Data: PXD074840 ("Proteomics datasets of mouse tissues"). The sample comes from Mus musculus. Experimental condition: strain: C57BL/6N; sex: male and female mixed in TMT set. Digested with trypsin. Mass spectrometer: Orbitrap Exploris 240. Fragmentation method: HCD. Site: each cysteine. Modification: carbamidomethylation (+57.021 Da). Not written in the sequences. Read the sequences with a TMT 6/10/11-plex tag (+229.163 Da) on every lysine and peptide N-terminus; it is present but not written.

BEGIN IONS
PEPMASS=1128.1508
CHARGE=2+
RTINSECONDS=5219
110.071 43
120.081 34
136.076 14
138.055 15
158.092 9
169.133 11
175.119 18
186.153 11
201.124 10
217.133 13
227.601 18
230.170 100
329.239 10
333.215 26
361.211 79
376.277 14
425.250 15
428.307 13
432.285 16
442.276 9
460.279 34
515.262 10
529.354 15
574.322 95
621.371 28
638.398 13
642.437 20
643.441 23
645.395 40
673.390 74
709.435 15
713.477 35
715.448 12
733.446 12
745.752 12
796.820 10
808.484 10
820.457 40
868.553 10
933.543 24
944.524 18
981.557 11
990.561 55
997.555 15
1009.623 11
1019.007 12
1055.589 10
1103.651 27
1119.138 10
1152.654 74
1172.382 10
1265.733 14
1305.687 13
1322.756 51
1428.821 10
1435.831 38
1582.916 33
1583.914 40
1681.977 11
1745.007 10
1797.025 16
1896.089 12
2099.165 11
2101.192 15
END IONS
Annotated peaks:
175.119  y1
442.276  y4
638.398  y6
709.435  y7
1055.589  y10
1152.654  y11
1265.733  y12
1322.756  y13
1435.831  y14
1582.916  y15
1681.977  y16
361.211  b1
460.279  b2
574.322  b3
673.390  b4
820.457  b5
933.543  b6
990.561  b7
1103.651  b8
158.092  y1-NH3
425.250  y4-NH3
621.371  y6-NH3
333.215  a1
432.285  a2
645.395  a4
1119.138  precursor-H2O²⁺
515.262  int PFAQA
120.081  immonium F
230.170  whole tag
1583.914  y15 13C
Candidates: {"MVNVFLGIPFAQAPVGPLR": 0.99}
Modifications: only the fixed ones
Elemental formula: C104[13C]4H172N25[15N]O24S
Intensity explained: 68%
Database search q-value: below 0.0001
Neutral mass: 2254.287 Da
Order not shown by the fragments: F10-Q12, P14-V15, G16-L18